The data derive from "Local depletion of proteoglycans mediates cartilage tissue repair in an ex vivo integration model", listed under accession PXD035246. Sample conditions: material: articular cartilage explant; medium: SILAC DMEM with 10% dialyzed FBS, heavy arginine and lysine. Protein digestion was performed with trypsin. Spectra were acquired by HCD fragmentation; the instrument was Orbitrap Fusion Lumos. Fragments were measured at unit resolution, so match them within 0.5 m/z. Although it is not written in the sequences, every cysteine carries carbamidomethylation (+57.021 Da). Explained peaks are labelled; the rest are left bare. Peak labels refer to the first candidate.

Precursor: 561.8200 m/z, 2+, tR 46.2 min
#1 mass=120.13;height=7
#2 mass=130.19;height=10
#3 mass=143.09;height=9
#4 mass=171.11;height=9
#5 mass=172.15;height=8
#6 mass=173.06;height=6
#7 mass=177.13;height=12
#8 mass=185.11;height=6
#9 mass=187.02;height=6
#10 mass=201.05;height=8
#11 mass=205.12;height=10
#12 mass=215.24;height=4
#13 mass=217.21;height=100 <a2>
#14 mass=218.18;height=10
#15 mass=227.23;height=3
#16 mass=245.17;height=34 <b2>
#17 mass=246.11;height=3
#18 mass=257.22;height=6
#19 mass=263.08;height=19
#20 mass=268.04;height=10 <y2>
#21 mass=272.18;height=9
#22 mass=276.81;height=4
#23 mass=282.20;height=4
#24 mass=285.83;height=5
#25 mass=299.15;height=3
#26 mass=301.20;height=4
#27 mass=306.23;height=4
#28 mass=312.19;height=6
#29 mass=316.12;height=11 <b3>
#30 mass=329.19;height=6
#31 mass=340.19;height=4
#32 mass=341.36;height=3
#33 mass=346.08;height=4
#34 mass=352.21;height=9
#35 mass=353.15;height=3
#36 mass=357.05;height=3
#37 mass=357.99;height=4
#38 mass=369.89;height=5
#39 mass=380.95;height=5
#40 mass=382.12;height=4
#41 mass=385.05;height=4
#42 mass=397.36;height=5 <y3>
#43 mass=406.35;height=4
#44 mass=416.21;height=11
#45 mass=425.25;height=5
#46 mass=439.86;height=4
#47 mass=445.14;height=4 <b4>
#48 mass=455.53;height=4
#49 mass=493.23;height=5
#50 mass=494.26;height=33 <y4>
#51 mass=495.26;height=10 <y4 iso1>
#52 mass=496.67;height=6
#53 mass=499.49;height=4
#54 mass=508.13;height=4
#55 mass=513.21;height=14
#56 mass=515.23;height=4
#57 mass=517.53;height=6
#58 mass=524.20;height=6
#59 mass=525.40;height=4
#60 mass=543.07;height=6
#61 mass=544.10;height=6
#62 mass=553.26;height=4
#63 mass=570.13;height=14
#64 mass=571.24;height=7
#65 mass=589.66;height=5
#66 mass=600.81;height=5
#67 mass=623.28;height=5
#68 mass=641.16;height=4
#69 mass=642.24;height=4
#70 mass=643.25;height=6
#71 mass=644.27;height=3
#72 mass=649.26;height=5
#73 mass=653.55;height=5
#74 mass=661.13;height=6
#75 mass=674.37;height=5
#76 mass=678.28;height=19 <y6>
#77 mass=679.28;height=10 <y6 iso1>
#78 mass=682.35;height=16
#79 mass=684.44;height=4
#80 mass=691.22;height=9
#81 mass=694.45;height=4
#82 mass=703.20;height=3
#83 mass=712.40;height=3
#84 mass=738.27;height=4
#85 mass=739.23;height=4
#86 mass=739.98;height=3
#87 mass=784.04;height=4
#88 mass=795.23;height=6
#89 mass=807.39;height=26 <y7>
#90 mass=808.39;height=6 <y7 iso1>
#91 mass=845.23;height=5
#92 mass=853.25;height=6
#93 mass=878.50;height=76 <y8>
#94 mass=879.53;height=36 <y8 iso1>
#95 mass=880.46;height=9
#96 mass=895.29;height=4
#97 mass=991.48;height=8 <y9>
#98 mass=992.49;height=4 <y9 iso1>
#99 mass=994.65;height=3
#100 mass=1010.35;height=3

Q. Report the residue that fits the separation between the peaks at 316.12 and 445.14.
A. They sit 129.02 apart, and that matches glutamate (E) (residue mass 129.04).

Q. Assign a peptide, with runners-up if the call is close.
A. {"MIAEAIPELK(+8.01)": "99%"}

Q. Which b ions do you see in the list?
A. b2, b3 and b4.

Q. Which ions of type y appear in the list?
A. y2, y3, y4, y6, y7, y8 and y9.